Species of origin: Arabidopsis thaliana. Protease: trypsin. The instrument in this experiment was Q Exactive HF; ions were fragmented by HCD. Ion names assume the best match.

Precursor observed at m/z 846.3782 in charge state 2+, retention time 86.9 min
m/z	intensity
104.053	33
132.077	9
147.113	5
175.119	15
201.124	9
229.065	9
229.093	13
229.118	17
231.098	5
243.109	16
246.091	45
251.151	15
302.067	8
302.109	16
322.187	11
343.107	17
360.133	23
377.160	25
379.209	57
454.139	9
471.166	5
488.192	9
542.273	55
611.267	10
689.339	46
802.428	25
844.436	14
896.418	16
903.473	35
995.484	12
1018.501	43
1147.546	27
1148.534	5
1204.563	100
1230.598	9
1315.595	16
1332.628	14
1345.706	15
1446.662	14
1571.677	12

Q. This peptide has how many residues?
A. A total of 14 residues.

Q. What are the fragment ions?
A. 175.119: y1; 322.187: y2; 379.209: y3; 542.273: y4; 689.339: y5; 802.428: y6; 903.473: y7; 1018.501: y8; 1147.546: y9; 1204.563: y10; 1332.628: y11; 1446.662: y12; 246.091: b2; 360.133: b3; 488.192: b4; 1315.595: y11-NH3; 229.065: b2-NH3; 343.107: b3-NH3; 471.166: b4-NH3; 229.093: int NN; 243.109: int NQ; 104.053: imm. M

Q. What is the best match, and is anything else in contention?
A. MNNQGEDTLFYGFR (prob. 0.99)

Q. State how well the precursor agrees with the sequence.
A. The expected m/z is 846.3778, making the error +0.5 ppm.

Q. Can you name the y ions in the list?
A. y1, y2, y3, y4, y5, y6, y7, y8, y9, y10, y11 and y12.